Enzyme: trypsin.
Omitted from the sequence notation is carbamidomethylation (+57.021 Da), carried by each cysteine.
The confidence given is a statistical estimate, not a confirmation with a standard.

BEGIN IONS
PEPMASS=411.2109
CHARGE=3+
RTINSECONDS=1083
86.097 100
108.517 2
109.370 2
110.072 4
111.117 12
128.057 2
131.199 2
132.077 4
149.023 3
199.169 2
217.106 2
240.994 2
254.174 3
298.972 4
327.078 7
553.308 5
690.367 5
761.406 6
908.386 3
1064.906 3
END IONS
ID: LDNQAHSYRK (prob. 90%)
Intensity explained: 69%
Bonds covered: 3 of 9
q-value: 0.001
Measured neutral mass: 1230.611 Da
Order taken from the database: L1-Q4, S7-K10
Interpreted peaks: imm(L/I) (86.097) | imm(H) (110.072) | y4 (553.308) | y5 (690.367) | y6 (761.406)